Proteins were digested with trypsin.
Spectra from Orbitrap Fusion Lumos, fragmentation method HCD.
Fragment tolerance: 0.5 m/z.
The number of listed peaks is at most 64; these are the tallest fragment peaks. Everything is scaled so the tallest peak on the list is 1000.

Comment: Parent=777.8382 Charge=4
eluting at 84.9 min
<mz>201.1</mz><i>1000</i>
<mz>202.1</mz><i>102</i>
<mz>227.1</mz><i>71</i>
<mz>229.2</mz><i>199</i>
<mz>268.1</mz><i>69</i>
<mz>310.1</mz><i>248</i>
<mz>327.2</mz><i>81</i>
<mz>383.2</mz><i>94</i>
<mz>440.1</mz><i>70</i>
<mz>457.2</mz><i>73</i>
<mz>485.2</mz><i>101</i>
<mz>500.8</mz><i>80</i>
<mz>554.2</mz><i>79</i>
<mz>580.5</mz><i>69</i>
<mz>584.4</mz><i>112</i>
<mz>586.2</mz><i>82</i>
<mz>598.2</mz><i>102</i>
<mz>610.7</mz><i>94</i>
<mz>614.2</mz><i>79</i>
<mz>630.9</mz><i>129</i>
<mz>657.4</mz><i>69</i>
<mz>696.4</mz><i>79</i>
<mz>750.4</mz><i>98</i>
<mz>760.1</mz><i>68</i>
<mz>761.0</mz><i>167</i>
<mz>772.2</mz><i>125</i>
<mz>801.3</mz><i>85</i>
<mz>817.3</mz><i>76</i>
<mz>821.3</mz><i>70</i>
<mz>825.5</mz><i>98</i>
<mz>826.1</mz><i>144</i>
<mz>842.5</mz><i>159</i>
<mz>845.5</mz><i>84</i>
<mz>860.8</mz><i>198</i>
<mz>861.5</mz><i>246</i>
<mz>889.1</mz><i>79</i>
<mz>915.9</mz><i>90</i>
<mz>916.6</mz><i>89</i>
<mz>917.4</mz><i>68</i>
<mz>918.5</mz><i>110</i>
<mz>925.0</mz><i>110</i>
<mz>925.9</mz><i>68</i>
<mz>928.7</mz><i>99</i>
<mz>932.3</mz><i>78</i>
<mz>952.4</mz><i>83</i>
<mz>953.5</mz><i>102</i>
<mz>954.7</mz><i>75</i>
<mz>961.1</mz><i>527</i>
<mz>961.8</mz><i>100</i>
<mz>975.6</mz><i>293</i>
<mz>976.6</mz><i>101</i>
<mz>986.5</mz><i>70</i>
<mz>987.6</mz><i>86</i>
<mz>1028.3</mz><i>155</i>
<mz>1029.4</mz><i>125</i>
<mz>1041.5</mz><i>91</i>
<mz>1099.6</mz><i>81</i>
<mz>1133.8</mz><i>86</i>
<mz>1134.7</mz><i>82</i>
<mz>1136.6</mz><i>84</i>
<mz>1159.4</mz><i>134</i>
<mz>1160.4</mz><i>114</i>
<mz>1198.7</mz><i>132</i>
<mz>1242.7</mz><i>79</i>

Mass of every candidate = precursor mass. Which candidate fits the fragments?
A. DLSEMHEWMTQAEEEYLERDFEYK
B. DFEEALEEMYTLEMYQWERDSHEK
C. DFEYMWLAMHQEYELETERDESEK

Answer: A
The counts of b and y ions that match are 23 for A, 2 for B and 3 for C.

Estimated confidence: high, 99%
Matched peaks: 201.1 a2 | 229.2 b2 | 310.1 y2 | 586.2 y4 | 630.9 b10^2+ | 696.4 y10^2+ | 761.0 y11^2+ | 825.5 y12^2+ | 860.8 y13^2+ | 925.0 y14^2+ | 961.1 y22^3+ | 975.6 y15^2+ | 986.5 y7 | 1028.3 b8 | 1029.4 b8 iso1 | 1041.5 y16^2+ | 1099.6 y8 | 1159.4 b9 | 1160.4 b9 iso1 | 1198.7 y18^2+